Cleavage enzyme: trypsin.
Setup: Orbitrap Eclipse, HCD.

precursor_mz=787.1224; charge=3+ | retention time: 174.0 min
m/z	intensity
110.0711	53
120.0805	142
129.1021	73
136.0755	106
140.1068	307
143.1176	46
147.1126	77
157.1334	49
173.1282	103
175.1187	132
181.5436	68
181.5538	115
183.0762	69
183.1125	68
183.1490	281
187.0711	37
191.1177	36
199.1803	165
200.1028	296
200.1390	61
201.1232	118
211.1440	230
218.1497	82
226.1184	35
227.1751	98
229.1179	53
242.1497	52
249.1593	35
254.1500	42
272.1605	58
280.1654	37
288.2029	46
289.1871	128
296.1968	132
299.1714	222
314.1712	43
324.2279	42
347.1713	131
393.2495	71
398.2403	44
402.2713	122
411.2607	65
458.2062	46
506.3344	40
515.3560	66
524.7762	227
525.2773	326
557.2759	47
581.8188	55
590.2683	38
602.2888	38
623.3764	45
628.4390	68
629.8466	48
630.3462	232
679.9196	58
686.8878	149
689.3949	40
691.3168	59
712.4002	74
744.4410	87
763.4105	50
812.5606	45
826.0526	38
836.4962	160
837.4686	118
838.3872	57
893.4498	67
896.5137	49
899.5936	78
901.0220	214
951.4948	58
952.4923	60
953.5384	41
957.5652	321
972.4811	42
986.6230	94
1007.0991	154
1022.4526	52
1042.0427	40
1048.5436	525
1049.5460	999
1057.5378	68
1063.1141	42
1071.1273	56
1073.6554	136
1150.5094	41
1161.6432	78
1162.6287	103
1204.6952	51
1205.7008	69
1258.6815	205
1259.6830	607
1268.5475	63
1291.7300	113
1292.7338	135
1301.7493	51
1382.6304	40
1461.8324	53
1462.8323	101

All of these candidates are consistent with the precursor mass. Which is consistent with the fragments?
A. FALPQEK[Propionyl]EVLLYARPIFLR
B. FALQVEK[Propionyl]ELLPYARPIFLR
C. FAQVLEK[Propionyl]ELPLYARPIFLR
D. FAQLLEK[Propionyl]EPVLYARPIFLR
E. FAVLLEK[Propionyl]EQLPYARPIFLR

Select C (FAQVLEK[Propionyl]ELPLYARPIFLR).

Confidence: 90%
Fragment annotation:
- 120.0805: F immonium
- 136.0755: Y immonium
- 175.1187: y1
- 191.1177: a2
- 288.2029: y2
- 347.1713: b3
- 623.3764: y10^2+
- 679.9196: y11^2+
- 744.4410: y12^2+
- 836.4962: y13^2+
- 901.0220: y14^2+
- 957.5652: y15^2+
- 1007.0991: y16^2+
- 1071.1273: y17^2+